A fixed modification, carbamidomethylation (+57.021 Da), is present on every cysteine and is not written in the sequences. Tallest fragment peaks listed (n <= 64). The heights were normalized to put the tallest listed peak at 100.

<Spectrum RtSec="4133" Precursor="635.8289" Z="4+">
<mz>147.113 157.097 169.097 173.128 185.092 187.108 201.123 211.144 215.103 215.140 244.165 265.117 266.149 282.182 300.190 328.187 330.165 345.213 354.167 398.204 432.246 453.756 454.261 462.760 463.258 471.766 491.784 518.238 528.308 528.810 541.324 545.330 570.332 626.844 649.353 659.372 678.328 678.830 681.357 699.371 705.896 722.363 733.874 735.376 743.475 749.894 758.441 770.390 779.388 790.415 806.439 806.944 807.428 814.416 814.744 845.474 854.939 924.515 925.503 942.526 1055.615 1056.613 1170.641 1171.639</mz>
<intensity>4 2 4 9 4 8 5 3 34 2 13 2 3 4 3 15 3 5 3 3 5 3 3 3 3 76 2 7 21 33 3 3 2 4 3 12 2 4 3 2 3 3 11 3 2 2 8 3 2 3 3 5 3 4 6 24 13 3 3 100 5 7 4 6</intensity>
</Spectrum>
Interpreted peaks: 570.332 -> y5, 491.784 -> y8++ +HFK, 328.187 -> y8+++, 541.324 -> y9++ +V, 649.353 -> y11++ +TD, 705.896 -> y12++ +L, 814.416 -> y21+++, 814.744 -> y21+++ isotope
Peptide matches: {"VNESTHYDLALTDVHFKPGQIR": "fair, 65%", "PLATAYKASTSDYQVISDRQTPK": "speculative, 5%"}
Probably co-isolated: VDLPSVNLSTPK (2+, m/z 635.36): 147.113 -> y1, 215.103 -> b2, 244.165 -> y2, 345.213 -> y3, 432.246 -> y4, 545.330 -> y5, 659.372 -> y6, 758.441 -> y7, 845.474 -> y8, 925.503 -> b9, 942.526 -> y9, 1055.615 -> y10, 1170.641 -> y11

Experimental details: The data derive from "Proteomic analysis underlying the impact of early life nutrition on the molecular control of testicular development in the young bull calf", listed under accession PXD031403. Sample source (organism): Bos taurus. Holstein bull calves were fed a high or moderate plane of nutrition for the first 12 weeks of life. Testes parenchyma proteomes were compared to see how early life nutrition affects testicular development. Conditions of this sample: material: testes parenchyma. Digested with trypsin. Mass spectrometer: Q Exactive. Fragmentation method: HCD.